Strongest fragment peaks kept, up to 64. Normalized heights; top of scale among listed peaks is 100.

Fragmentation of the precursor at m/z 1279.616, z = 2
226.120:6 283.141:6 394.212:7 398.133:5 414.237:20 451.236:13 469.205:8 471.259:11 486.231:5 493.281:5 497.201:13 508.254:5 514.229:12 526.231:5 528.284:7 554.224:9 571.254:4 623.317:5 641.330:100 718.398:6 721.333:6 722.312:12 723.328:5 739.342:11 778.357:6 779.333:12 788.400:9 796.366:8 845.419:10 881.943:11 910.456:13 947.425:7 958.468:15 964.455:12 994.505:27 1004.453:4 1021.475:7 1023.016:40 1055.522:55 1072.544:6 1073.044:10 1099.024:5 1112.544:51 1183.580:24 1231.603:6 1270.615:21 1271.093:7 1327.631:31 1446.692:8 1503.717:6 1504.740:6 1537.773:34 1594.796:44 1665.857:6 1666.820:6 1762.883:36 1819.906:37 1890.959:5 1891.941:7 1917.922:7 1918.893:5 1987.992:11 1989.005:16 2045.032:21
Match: unknown

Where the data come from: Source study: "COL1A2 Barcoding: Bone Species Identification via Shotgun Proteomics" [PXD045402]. Recorded for this sample: material: bone; organism: Xiphias gladius (swordfish); extract: EDTA-decalcified, heat-gelatinized collagen, trypsin digest. Cleaved with trypsin. For these measurements the instrument was Q Exactive and fragmentation was done by HCD.